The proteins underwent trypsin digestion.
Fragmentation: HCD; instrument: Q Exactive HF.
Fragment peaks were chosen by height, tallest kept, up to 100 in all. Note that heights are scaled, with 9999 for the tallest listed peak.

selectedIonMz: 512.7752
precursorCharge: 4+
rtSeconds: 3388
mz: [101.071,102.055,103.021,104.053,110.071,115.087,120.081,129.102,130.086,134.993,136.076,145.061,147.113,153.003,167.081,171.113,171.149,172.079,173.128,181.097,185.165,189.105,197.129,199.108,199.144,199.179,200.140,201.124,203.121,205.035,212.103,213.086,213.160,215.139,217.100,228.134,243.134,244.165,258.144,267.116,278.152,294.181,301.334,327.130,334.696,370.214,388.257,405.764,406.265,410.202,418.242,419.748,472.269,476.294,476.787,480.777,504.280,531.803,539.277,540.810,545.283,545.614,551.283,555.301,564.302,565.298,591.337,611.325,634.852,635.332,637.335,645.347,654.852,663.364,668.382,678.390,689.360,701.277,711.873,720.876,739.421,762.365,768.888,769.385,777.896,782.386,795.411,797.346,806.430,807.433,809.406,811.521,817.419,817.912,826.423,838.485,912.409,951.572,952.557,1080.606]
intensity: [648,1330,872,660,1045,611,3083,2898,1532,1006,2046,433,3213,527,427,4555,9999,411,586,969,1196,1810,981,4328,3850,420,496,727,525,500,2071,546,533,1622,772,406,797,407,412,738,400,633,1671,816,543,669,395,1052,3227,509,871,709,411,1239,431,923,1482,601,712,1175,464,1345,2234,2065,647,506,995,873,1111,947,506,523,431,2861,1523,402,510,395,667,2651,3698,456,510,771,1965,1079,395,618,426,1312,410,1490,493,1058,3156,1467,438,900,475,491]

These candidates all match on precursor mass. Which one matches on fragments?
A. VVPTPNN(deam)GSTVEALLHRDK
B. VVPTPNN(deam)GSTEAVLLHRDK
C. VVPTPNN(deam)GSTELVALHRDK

C

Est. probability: 98%
What each peak is:
- 102.055: E immonium
- 110.071: H immonium
- 129.102: y1-H2O
- 130.086: y1-NH3
- 145.061: int(GS)
- 147.113: y1
- 171.113: int(VA)
- 171.149: a2
- 181.097: int(PT-H2O)
- 185.165: int(LV-CO)
- 197.129: int(VP)
- 199.108: int(PT)
- 199.144: b2
- 212.103: int(PN)
- 213.160: int(LV)
- 215.139: int(EL-CO)
- 243.134: int(EL)
- 278.152: y4^2
- 327.130: int(PNN(deam))
- 334.696: y5^2
- 370.214: y6^2
- 410.202: int(PTPN)
- 418.242: y3
- 419.748: y7^2
- 476.294: y8^2
- 531.803: y9-H2O^2
- 540.810: y9^2
- 551.283: y15^3
- 555.301: y4
- 591.337: y10^2
- 634.852: y11^2
- 654.852: y12-NH3^2
- 663.364: y12^2
- 668.382: y5
- 711.873: y13-H2O^2
- 720.876: y13^2
- 739.421: y6
- 768.888: y14-H2O^2
- 769.385: y14-NH3^2
- 777.896: y14^2
- 817.419: y15-H2O^2
- 817.912: y15-NH3^2
- 826.423: y15^2
- 838.485: y7
- 951.572: y8
- 1080.606: y9